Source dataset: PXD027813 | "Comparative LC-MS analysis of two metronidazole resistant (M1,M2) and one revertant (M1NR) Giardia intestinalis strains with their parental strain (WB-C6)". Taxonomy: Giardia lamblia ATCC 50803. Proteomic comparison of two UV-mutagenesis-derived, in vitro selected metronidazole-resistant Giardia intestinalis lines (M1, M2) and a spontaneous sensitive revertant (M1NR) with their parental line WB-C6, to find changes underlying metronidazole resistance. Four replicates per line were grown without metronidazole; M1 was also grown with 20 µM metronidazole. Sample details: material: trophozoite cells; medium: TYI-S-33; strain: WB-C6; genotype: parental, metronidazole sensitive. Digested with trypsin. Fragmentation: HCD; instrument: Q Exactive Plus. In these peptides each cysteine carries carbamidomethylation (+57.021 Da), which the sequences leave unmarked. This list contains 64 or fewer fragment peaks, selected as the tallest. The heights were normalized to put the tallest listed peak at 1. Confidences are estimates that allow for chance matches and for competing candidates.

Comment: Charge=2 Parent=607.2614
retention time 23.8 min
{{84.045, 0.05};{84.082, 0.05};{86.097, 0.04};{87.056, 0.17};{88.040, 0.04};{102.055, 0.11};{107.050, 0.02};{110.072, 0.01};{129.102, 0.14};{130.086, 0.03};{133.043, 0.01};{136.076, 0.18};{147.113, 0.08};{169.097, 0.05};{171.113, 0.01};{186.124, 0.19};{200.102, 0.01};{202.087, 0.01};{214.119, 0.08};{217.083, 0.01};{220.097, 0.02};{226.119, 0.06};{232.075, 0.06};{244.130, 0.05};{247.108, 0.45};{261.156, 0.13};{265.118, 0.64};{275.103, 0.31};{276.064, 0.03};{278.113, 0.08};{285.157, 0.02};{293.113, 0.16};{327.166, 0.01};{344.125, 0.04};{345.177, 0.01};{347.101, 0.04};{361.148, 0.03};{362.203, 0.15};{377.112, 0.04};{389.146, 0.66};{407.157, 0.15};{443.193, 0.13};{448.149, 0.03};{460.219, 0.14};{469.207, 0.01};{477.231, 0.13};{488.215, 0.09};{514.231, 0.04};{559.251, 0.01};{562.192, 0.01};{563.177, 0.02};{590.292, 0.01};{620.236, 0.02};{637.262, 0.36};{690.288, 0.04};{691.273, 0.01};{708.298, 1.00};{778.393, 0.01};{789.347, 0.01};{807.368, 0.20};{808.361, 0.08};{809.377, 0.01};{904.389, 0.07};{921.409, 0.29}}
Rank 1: EYNVACDTNK
Est. probability: 0.99
Mods: only the fixed ones; Theoretical neutral mass: 1212.5081 Da; Error: +0.1 ppm; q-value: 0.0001; Protein match: FixW protein (GL50803_006289, A8BDV4); Protein positions: 77-86; Taxon: Giardia intestinalis; Observed mass: 1212.508 Da; Order taken from the database: E1-Y2
Fragment annotation: y6 at 708.298; b3-18 at 389.146; a2 at 265.118; y5 at 637.262; b2-18 at 275.103; y8 at 921.409; y7 at 807.368; int(NV-28) at 186.124; immonium Y at 136.076; immonium N at 87.056; b2 at 293.113; y3 at 362.203; b3 at 407.157; y1-18 at 129.102; y2 at 261.156; y4 at 477.231; a1 at 102.055; b4-18 at 488.215; int(NV) at 214.119; int(YN) at 278.113; y1 at 147.113; y8-17 at 904.389; int(AC) at 232.075; immonium K-17 at 84.082; immonium E-18 at 84.045; y2-17 at 244.130; int(CDT) at 377.112; immonium D at 88.040; y6-18 at 690.288; int(ACD) at 347.101; int(ACDT) at 448.149; y1-17 at 130.086; int(CD) at 276.064; y5-17 at 620.236; int(NVA) at 285.157; immonium C(cam) at 133.043; y6-17 at 691.273; b5-18 at 559.251; int(DT) at 217.083; int(VA) at 171.113; y3-17 at 345.177